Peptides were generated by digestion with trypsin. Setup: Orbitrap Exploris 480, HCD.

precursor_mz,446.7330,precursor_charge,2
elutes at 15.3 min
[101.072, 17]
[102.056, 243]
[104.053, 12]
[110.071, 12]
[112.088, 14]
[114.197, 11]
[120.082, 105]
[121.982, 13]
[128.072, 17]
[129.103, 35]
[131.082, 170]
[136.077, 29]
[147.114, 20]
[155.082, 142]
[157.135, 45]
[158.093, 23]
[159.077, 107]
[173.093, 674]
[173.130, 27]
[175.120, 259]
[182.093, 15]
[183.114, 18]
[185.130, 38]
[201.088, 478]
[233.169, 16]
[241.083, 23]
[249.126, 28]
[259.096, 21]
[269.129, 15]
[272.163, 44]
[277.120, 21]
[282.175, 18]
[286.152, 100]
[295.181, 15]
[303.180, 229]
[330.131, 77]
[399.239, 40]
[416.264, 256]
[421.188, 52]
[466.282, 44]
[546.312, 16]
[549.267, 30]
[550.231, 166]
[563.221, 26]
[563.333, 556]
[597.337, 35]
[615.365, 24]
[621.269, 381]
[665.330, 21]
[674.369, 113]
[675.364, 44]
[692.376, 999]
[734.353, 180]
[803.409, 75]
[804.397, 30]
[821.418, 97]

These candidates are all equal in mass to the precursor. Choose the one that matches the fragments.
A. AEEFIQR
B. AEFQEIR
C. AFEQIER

AEEFIQR, labeled A. Counting the matched b and y ions gives 8 for A, 4 for B and 2 for C.

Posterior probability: 99%
Identified fragments: 175.120 [y1]; 303.180 [y2]; 416.264 [y3]; 563.333 [y4]; 692.376 [y5]; 821.418 [y6]; 201.088 [b2]; 330.131 [b3]; 158.093 [y1-NH3]; 286.152 [y2-NH3]; 399.239 [y3-NH3]; 546.312 [y4-NH3]; 674.369 [y5-H2O]; 803.409 [y6-H2O]; 804.397 [y6-NH3]; 173.093 [a2]; 241.083 [int(EE-H2O)]; 249.126 [int(EF-CO)]; 259.096 [int(EE)]; 277.120 [int(EF)]; 101.072 [Q immonium]; 102.056 [E immonium]; 112.088 [R-NH3 immonium]; 120.082 [F immonium]